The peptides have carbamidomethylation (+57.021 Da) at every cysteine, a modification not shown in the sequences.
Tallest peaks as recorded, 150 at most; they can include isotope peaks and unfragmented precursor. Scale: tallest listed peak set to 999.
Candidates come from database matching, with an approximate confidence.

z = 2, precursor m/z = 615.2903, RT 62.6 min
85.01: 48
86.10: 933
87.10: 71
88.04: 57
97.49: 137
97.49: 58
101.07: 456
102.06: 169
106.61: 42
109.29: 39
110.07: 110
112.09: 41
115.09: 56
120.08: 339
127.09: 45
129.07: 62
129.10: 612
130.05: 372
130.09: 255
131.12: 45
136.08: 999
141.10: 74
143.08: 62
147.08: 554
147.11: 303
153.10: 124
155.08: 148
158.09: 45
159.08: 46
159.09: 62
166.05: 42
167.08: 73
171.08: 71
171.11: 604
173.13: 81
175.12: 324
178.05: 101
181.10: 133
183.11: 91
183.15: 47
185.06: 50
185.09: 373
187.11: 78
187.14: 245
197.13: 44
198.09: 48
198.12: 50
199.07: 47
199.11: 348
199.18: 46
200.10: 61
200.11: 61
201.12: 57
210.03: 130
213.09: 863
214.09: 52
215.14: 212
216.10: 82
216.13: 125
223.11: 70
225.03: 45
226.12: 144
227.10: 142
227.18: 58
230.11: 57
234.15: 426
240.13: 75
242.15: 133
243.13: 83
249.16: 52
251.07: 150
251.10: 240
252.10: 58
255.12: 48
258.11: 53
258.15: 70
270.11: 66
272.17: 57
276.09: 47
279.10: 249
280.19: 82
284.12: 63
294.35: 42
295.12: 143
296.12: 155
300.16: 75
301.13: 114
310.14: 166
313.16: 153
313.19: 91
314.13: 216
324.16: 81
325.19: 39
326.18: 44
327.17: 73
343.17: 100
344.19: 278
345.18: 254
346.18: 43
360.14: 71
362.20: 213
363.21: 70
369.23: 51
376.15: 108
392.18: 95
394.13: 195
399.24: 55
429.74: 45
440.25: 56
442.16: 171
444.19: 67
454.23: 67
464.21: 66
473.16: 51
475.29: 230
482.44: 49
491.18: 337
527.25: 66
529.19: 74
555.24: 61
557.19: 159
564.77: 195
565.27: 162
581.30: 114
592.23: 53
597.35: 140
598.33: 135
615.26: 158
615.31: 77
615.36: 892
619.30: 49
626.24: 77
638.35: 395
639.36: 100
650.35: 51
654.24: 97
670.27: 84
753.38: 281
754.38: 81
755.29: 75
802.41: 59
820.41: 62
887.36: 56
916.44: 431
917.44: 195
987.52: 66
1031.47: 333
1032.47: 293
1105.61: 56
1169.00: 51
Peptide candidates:
  TPDYDYLQSK (0.99)
Modifications: none
Backbone bonds with an ion: 9 of 9
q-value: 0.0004
Precursor neutral mass: 1228.566 Da
Order not fixed by the main ion series: none
Peaks accounted for: immonium Y 136.08; immonium L/I 86.10; y_1-H2O 129.10; a_2 171.11; immonium Q 101.07; y_7 916.44; y_2 234.15; y_5 638.35; b_2 199.11; int(PDYD) 491.18; y_8 1031.47; y_1 147.11; y_8 M+1 1032.47; y_6 753.38; y_3-H2O 344.19; y_1-NH3 130.09; y_3-NH3 345.18; y_4 475.29; b_3 314.13; y_3 362.20; int(DYD) 394.13; y_9++ 564.77; y_7 M+1 917.44; int(YDY) 442.16; y_9++ M+1 565.27; int(DYDY) 557.19; b_3-H2O 296.12; b_2-H2O 181.10; y_2-H2O 216.13; int(PDY) 376.15; y_5 M+1 639.36; int(PDYDY) 654.24; int(DYL) 392.18; y_6 M+1 754.38; b_6 755.29; immonium L/I M+1 87.10; y_3 M+1 363.21; b_2 M+1 200.11; int(YDYL) 555.24; immonium D 88.04; b_5 592.23; y_3-NH3 M+1 346.18

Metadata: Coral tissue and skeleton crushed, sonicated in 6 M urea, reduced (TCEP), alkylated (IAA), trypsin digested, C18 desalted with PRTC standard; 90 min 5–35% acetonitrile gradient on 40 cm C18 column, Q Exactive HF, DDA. The digest was prepared with trypsin. Fragmentation | HCD.